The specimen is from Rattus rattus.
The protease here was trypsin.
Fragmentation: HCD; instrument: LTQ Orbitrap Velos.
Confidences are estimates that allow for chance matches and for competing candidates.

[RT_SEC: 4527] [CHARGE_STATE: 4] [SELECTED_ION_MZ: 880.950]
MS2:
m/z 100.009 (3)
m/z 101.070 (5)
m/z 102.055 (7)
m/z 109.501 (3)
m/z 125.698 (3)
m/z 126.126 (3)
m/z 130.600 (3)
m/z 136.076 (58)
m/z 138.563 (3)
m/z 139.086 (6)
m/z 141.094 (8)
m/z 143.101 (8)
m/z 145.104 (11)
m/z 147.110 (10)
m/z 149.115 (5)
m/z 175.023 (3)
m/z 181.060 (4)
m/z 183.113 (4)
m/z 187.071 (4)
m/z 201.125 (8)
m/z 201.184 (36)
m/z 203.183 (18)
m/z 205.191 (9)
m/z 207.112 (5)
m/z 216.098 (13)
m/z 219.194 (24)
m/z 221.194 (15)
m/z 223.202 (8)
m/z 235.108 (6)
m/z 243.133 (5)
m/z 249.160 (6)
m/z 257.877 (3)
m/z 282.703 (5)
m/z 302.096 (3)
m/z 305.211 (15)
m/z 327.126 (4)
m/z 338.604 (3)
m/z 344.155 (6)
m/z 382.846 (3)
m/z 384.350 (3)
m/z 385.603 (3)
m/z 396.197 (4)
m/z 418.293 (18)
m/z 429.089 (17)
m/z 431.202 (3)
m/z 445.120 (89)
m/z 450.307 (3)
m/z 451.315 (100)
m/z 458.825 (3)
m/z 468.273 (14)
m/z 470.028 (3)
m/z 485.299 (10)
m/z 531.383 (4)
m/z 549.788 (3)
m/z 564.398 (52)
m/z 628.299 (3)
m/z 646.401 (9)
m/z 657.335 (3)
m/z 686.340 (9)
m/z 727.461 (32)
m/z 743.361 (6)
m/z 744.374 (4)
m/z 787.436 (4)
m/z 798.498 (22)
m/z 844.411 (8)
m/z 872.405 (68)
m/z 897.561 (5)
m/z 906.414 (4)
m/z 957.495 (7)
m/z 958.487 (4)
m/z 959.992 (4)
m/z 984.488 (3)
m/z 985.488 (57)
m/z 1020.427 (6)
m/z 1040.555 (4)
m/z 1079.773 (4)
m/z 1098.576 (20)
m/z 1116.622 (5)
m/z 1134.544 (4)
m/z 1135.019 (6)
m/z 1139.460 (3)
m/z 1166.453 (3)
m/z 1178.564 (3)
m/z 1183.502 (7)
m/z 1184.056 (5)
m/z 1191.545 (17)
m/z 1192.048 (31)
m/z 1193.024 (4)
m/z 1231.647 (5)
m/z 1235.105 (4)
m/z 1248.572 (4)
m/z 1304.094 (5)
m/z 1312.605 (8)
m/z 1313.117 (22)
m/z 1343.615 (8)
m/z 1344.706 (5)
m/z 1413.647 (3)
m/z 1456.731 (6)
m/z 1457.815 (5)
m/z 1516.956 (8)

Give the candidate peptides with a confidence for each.
- [iTRAQ8plex]-YW[Dioxidation]GEIISQQYNYDRDNIEVAYLK[iTRAQ8plex] [fairly high, 90%]

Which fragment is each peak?
101.070 (imm(Q)), 102.055 (imm(E)), 136.076 (imm(Y)), 183.113 (int. IS-H2O), 187.071 (int. GE), 201.125 (int. IS), 207.112 (int. AY-CO), 216.098 (int. SQ), 235.108 (int. AY), 243.133 (int. EI), 282.703 (y2^2), 305.211 (cleaved tag), 344.155 (int. SQQ), 451.315 (y1), 468.273 (b1), 564.398 (y2), 686.340 (b2), 727.461 (y3), 743.361 (b3), 744.374 (b3 M+1), 798.498 (y4), 844.411 (a4), 872.405 (b4), 897.561 (y5), 957.495 (a5), 958.487 (a5 M+1), 985.488 (b5), 1098.576 (b6), 1191.545 (b16^2), 1192.048 (b16^2 M+1), 1304.094 (b18-NH3^2), 1312.605 (b18^2), 1313.117 (b18^2 M+1)

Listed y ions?
y1, y2, y3, y4 and y5.

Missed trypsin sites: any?
Missed sites: 1, after R14.

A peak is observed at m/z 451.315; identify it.
m/z 451.315 is identified as y1, representing the last residue (K), charge 1+.

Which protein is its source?
Insulin-degrading enzyme (Ide, P35559, Rattus norvegicus), residues 907 to 929.